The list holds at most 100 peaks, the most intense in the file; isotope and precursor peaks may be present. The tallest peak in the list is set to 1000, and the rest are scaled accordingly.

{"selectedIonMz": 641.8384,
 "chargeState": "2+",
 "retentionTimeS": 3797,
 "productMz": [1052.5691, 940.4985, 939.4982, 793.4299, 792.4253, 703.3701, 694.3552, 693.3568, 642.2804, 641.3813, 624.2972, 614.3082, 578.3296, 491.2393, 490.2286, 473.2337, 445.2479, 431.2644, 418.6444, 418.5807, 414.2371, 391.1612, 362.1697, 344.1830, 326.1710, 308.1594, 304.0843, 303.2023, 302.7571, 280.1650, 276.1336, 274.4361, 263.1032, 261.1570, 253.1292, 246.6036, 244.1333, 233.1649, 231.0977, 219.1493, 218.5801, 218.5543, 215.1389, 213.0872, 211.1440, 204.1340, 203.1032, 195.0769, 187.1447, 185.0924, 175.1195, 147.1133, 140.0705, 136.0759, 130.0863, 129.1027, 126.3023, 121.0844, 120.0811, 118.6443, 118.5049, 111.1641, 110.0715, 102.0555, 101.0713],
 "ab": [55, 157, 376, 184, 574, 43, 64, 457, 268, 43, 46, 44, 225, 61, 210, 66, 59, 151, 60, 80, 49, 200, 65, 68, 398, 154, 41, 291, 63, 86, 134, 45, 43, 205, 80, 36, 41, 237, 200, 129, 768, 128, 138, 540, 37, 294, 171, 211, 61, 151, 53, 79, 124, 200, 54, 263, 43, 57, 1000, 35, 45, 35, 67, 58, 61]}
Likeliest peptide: ETLFVDFQVGK
Posterior probability: 99%
Elemental formula: C60H91N13O18
Precursor error: +1.4 ppm
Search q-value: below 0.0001
Matched peaks: 147.1133 = y1 +K | 204.1340 = y2 +G | 303.2023 = y3 +V | 431.2644 = y4 +Q | 578.3296 = y5 +F | 693.3568 = y6 +D | 792.4253 = y7 +V | 939.4982 = y8 +F | 1052.5691 = y9 +L | 231.0977 = b2 +ET | 344.1830 = b3 +L | 129.1027 = y1-H2O | 130.0863 = y1-NH3 | 414.2371 = y4-NH3 | 213.0872 = b2-H2O | 326.1710 = b3-H2O | 473.2337 = b4-H2O | 102.0555 = a1 | 203.1032 = a2 | 187.1447 = int TL-CO | 215.1389 = int TL | 263.1032 = int DF | 276.1336 = int FQ | 362.1697 = int FVD | 391.1612 = int DFQ | 490.2286 = int VDFQ | 101.0713 = immonium Q | 120.0811 = immonium F | 121.0844 = immonium F 13C | 694.3552 = y6 13C | 793.4299 = y7 13C | 940.4985 = y8 13C

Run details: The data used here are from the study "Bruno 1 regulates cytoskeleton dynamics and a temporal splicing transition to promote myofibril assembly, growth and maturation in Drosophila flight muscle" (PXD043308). The sample comes from Drosophila melanogaster. The sample: material: flight muscle. The peptides result from digestion with trypsin. Tandem mass spectra were obtained on Q Exactive HF by means of HCD fragmentation.